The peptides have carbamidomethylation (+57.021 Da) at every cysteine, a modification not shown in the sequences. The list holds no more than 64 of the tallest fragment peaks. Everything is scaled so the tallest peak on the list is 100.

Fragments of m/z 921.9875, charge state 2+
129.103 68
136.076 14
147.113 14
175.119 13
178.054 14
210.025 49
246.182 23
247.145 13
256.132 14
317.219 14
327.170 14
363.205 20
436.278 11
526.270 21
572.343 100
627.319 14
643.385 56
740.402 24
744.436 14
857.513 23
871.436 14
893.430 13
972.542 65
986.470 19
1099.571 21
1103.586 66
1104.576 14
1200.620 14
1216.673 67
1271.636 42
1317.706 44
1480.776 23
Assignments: 147.113: y1; 246.182: y2; 317.219: y3; 572.343: y6; 643.385: y7; 744.436: y8; 857.513: y9; 972.542: y10; 1103.586: y11; 1216.673: y12; 1317.706: y13; 1480.776: y14; 363.205: b3; 526.270: b4; 627.319: b5; 740.402: b6; 871.436: b7; 986.470: b8; 1099.571: b9; 1200.620: b10; 1271.636: b11; 129.103: y1-H2O; 256.132: int(APS); 327.170: int(APSA); 136.076: immonium Y
First choice: KAYYTLMDITAPSAAVK (near certain, 99%)
Molecular formula: C84H135N19O25S
Calculated mass: 1841.9597 Da
Error: +0.4 ppm
Bonds covered: 12 of 16
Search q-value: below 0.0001

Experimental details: Digestion enzyme: trypsin. MS instrument: Q Exactive.